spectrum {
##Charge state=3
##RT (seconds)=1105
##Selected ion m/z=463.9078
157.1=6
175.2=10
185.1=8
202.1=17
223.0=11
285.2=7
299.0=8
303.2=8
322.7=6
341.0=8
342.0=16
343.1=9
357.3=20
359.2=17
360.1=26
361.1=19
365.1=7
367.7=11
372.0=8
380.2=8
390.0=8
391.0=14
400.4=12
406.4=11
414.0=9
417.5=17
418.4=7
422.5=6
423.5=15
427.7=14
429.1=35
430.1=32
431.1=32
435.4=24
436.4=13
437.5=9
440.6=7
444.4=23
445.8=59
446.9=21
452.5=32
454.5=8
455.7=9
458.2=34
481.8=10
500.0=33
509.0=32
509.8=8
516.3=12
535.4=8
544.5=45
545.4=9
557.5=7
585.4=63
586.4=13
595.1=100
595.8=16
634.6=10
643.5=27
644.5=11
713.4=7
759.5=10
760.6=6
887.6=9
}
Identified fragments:
175.2 y1+
417.5 y3+
516.3 y4+
322.7 y5++
759.5 y6+
380.2 y6++
887.6 y7+
444.4 y7++
509.0 y8++
595.1 y10++
202.1 b2+
157.1 y1-H2O+
185.1 b2-NH3+
544.5 y9++ or b10++
458.2 p-H2O+++
418.4 y3+ M+1
Suggested sequence: SNTAEQDKVNKR
Chance of being right: 0.99
Modifications: none; Elemental formula: C55H96N20O22; Precursor error: +0.6 ppm; Bonds covered: 8 of 11; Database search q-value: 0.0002; Observed mass: 1388.702 Da; Order taken from the database: S1-N2, T3-A4, N10-K11

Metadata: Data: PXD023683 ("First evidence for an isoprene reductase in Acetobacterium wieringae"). Recorded for this sample: organism: enrichment culture (Acetobacterium wieringae and Comamonas sp.); material: cells; medium: H2/bicarbonate minimal medium; treatment: no isoprene; time: 10 days. The digesting enzyme was trypsin. Spectra from Orbitrap Fusion Lumos, fragmentation method HCD. Fragments were measured at unit resolution, so match them within 0.5 m/z.